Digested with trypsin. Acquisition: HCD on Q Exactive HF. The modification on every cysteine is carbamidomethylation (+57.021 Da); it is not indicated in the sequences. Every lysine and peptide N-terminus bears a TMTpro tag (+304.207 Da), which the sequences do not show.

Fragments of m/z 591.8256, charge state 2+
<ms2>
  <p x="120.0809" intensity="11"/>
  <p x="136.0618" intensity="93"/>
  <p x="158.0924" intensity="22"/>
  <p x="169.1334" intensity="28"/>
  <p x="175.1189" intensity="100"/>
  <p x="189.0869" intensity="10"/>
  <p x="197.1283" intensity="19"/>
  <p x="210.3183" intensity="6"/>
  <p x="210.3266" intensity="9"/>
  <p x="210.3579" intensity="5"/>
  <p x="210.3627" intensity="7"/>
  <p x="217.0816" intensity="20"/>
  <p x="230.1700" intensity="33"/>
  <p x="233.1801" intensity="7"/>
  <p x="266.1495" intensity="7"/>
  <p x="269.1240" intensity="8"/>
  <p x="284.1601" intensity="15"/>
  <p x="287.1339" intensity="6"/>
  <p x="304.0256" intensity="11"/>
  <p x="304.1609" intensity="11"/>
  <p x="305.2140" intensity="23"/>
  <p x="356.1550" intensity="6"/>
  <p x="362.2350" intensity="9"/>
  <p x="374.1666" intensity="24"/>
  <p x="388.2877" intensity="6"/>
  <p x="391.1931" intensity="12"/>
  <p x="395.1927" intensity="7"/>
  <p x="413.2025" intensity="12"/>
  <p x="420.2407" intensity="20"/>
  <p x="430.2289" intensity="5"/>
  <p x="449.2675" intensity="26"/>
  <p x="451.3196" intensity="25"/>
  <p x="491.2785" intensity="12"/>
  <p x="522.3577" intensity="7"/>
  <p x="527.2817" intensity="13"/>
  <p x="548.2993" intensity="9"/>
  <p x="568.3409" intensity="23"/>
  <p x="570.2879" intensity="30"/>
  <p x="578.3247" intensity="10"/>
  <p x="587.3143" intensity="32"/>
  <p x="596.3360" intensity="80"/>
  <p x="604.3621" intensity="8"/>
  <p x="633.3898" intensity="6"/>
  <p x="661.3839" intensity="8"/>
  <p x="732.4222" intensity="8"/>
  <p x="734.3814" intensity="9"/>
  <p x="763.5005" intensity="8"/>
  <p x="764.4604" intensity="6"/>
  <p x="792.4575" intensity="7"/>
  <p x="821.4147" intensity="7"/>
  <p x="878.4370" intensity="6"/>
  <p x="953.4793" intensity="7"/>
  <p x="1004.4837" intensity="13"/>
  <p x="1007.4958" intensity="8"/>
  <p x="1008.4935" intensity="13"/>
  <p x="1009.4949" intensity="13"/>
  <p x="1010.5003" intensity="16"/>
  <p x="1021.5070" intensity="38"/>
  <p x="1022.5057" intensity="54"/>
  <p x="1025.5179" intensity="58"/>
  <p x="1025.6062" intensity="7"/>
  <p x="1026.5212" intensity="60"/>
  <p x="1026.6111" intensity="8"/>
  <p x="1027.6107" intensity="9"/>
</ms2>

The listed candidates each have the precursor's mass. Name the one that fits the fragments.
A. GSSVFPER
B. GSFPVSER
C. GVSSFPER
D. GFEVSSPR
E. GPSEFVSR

B
Compare the matched b and y ions: 6 for A, 10 for B, 4 for C, 3 for D and 3 for E.

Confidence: 99%
Assigned peaks:
120.0809,Imm-F
158.0924,y1-17
175.1189,y1
266.1495,internal-PVS-18
284.1601,internal-PVS
287.1339,y2-17
304.1609,y2
305.2140,whole tag
362.2350,b1
374.1666,y3-17
391.1931,y3
413.2025,internal-PVSE
449.2675,b2
568.3409,a3
570.2879,y5-17
578.3247,b3-18
587.3143,y5
596.3360,b3
734.3814,y6
764.4604,a5
792.4575,b5
821.4147,y7